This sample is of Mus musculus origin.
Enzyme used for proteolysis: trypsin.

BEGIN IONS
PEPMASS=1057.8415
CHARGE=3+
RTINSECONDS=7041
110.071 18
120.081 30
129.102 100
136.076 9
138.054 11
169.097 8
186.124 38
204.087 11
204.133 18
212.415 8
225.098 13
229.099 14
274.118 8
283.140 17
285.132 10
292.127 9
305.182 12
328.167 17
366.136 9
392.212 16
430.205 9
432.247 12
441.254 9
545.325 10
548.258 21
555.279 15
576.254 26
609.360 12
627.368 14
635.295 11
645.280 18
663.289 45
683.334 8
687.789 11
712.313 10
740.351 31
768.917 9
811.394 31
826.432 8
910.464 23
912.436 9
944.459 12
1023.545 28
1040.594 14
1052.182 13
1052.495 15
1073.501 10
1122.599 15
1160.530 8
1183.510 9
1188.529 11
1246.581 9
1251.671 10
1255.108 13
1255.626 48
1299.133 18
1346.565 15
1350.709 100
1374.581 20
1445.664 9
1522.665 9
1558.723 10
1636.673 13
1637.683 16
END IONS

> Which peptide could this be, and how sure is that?
FGSFHSPALEDADFDGKPMVLVAGQYSTGK, confident

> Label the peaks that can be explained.
110.07: H immonium
120.08: F immonium
129.10: y1-H2O
136.08: Y immonium
169.10: int PA
186.12: y2-H2O
204.13: y2
225.10: int HS
229.10: int PM
274.12: b3-H2O
285.13: int FH
292.13: b3
305.18: y3
328.17: int PMV
392.21: y4
441.25: int PMVL
548.26: a5
555.28: y5
576.25: b5
635.30: a6
645.28: b6-H2O
663.29: b6
683.33: y6
687.79: b13 2+
740.35: y7
811.39: y8
910.46: y9
944.46: b9
1023.55: y10
1052.18: parent-NH3 3+
1073.50: b10
1122.60: y11
1160.53: a11
1188.53: b11
1246.58: y24-NH3 2+
1255.11: y24 2+
1350.71: y13
1374.58: b13
1636.67: b15
1637.68: b15 iso1

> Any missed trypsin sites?
No missed sites.

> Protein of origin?
EH domain-containing protein 2 (Ehd2, Q8BH64), residues 42 to 71.

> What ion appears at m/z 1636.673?
m/z 1636.673 is assigned as b15, that is, the first 15 residues (FGSFHSPALEDADFD), charge 1+.